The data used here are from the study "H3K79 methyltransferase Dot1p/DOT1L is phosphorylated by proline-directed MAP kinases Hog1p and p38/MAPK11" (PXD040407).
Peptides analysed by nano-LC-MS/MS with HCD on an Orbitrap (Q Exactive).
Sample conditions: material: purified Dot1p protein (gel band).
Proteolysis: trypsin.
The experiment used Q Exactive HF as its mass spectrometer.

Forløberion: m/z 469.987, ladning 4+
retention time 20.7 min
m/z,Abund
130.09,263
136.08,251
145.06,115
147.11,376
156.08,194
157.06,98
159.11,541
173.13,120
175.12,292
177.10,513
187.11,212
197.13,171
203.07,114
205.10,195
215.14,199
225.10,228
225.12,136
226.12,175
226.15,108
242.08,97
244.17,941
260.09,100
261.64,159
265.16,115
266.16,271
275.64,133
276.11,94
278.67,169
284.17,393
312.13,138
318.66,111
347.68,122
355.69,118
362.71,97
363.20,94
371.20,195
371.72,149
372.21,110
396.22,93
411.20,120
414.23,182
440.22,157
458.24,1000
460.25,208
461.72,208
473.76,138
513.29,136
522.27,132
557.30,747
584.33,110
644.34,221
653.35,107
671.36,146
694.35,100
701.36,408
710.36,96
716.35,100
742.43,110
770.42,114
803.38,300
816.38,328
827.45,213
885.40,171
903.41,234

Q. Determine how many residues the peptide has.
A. The peptide is 18 residues long.

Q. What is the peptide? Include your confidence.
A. RKNNASVGFSN(deam)GSVSSHK - very strong, 99%

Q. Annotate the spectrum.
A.
147.11,y1
284.17,y2
371.20,y3
458.24,y4
557.30,y5
644.34,y6
701.36,y7
816.38,y8
903.41,y9
513.29,b4
584.33,b5
671.36,b6
770.42,b7
827.45,b8
414.23,b8++
710.36,b14++
130.09,y1-NH3
266.16,y2-H2O
177.10,y3-H2O++
440.22,y4-H2O
885.40,y9-H2O
653.35,b6-H2O
522.27,b10-H2O++
742.43,a7
145.06,internal GS
159.11,internal SV-CO
187.11,internal SV
203.07,internal SN(deam)
205.10,internal GF
225.10,internal SH
242.08,internal SN(deam)G-H2O
260.09,internal SN(deam)G
312.13,internal SSH
411.20,internal VSSH

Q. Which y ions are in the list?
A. y1, y2, y3, y4, y5, y6, y7, y8 and y9.

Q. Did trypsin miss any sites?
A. After R1 and K2; 2 in total.

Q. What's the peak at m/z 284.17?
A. For m/z 284.17, the assignment is y2: the last 2 residues (HK), charge 1+.

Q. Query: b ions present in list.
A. b4, b5, b6, b7, b8 and b14.